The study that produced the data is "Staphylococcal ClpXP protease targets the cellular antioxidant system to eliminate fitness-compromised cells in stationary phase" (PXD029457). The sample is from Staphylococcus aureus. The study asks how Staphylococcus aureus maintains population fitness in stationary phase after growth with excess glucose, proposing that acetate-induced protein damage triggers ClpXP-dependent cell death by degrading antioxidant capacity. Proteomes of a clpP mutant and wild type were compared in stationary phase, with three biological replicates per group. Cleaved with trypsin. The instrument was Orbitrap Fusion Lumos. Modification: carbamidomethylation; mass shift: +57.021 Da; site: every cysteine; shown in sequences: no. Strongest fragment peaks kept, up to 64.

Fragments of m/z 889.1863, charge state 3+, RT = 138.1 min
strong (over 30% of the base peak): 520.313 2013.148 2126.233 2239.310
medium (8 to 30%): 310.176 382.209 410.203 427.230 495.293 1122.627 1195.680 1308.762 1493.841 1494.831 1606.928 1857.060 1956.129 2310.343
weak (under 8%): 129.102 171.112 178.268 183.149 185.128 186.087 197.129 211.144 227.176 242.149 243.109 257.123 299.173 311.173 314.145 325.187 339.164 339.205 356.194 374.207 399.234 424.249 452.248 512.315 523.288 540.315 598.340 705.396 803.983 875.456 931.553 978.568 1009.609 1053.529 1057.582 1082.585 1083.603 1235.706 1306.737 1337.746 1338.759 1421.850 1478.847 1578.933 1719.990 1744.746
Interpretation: LGANAILGVSIAVARAAADLLGQPLYK
Conf.: 0.99
Modifications: none; Molecular formula: C121H205N33O34; Calculated mass: 2664.5327 Da; Precursor mass error: +1.6 ppm; Backbone bonds with an ion: 13 of 26; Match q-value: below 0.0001; Order taken from the database: L1-G2, S10-I11, A12-D19, G22-Q23, P24-L25, Y26-K27
Interpreted peaks: 129.102: y1-H2O | 171.112: b2 | 183.149: internal PL-CO | 185.128: internal AI | 186.087: internal AN | 211.144: internal PL | 227.176: internal IL | 242.149: b3 | 243.109: internal GAN | 257.123: internal ANA | 299.173: internal NAI | 310.176: y2 | 314.145: internal GANA | 339.164: b4-NH3 | 339.205: internal QPL | 356.194: b4 | 374.207: internal PLY | 399.234: a5 | 410.203: b5-NH3 | 427.230: b5 | 520.313: y4 | 523.288: b6-NH3 | 540.315: b6 | 705.396: y6 | 931.553: y8 | 978.568: y19++ | 1009.609: b11 | 1857.060: y18 | 1956.129: y19 | 2013.148: y20 | 2126.233: y21 | 2239.310: y22 | 2310.343: y23